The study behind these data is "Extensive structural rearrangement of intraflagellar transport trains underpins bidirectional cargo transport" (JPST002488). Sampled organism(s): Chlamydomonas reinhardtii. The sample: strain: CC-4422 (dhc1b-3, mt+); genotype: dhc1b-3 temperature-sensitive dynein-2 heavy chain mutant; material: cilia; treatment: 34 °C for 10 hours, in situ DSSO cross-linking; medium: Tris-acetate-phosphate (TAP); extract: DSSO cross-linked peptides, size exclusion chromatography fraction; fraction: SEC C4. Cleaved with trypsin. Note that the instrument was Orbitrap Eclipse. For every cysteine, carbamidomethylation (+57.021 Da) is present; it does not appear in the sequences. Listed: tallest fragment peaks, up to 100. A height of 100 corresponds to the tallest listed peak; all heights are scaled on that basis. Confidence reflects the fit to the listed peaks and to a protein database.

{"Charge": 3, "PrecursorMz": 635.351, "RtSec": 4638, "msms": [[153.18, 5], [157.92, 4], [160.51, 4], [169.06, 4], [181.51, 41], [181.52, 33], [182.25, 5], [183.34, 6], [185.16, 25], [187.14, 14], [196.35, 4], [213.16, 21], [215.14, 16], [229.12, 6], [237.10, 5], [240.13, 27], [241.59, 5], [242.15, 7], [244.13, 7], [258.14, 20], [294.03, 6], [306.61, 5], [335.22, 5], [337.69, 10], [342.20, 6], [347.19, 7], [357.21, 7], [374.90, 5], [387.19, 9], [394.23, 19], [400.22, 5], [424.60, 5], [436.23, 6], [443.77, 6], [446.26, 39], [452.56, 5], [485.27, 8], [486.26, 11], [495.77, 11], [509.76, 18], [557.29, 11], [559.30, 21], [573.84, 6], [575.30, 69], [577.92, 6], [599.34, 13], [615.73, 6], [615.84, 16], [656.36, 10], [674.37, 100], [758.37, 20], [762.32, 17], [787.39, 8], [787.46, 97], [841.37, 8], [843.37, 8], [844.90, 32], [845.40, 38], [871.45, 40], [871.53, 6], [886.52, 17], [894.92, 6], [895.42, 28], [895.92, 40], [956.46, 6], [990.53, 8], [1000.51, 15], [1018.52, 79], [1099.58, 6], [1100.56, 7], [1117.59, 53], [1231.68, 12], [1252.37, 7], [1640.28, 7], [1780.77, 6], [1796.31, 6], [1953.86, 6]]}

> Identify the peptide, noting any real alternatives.
* DKIQGTDLFVLVEKEGL (confidence 99%)

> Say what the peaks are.
y6 674.37 | y7 787.46 | b9 1018.52 | y5 575.30 | b10 1117.59 | b8 871.45 | y4 446.26 | EK-H2O internal 240.13 | VL-CO internal 185.16 | b10++ 559.30 | VL internal 213.16 | EK internal 258.14 | b7 758.37 | y7++ 394.23 | b9++ 509.76 | y8 886.52 | b11++ 615.84 | b9-H2O 1000.51 | VEKE internal 486.26 | y5-H2O 557.29 | y6++ 337.69 | y6-H2O 656.36 | EKE internal 387.19 | b4 485.27 | a9 990.53 | b10-NH3 1100.56 | b3 357.21 | b2 244.13 | IQ internal 242.15 | DL internal 229.12 | b10-H2O 1099.58 | y10++ 573.84 | LVE internal 342.20 | y8++ 443.77 | b8++ 436.23 | IQGT internal 400.22